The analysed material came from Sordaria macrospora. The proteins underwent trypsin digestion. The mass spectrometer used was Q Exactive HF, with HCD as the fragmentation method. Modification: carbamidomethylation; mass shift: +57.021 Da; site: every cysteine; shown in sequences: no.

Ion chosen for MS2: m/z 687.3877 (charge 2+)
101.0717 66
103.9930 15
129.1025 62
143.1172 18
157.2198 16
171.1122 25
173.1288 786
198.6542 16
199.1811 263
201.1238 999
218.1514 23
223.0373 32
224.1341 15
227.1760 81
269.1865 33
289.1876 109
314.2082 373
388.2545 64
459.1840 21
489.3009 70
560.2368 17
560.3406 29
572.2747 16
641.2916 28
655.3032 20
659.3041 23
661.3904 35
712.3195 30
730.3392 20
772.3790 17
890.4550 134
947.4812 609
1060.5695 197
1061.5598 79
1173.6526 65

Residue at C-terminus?
Lysine [K].

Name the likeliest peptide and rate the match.
TVIIGGGDTATVAAK (prob. 0.99)

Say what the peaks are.
129.1025 [y1-H2O] | 143.1172 [int IG-CO] | 171.1122 [int IG] | 173.1288 [a2] | 199.1811 [int II-CO] | 201.1238 [b2] | 218.1514 [y2] | 227.1760 [int II] | 289.1876 [y3] | 314.2082 [b3] | 388.2545 [y4] | 489.3009 [y5] | 560.3406 [y6] | 661.3904 [y7] | 890.4550 [y10] | 947.4812 [y11] | 1060.5695 [y12] | 1173.6526 [y13]

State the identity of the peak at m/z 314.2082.
m/z 314.2082: b3, the first 3 residues (TVI), charge 1+.